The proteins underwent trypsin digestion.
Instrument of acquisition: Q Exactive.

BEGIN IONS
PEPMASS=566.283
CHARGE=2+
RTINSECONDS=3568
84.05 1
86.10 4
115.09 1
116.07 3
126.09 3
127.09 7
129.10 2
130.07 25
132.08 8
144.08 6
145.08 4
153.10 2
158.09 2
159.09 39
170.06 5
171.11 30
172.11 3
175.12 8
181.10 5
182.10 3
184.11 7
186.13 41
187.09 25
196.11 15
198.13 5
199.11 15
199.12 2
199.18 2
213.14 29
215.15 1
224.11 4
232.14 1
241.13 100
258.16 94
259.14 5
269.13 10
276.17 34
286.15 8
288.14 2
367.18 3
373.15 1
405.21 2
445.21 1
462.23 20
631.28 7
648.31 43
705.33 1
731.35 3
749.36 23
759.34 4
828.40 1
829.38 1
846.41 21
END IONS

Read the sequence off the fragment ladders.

At charge 2+, a precursor m/z of 566.283 gives a neutral mass of 1130.551 Da.

y ions, from the C-terminus, starting at water plus a proton (19.018):
y1 175.12: +156.10 = R
y2 276.17: +101.05 = T
y3 405.21: +129.04 = E
y4 462.23: +57.02 = G
y5 648.31: +186.08 = W
y6 749.36: +101.05 = T
y7 846.41: +97.05 = P
How far from the last y ion to MH+? 285.15 = a gap consistent with E + R, or V + W

What the steps support is {285.15}PTWGETR; they leave the rest open.

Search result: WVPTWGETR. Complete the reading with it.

285.15: WV, 285.148 by calculation
Total: 1130.551 Da calculated, 1130.551 Da from the precursor.

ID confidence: 99%
Labelled peaks:
y1+	175.12
y2+	276.17
y3+	405.21
y4+	462.23
y5+	648.31
y6+	749.36
y7+	846.41
b2+	286.15
y1-NH3+	158.09
y2-NH3+	259.14
y4-NH3+	445.21
y5-NH3+	631.28
y6-H2O+	731.35
y7-H2O+	828.40
y7-NH3+	829.38
a2+	258.16
int(PT-CO)	171.11
int(PT-H2O)	181.10
int(PT)	199.11
int(TW)	288.14
int(WGE)	373.15
imm. E-H2O	84.05
imm. W	159.09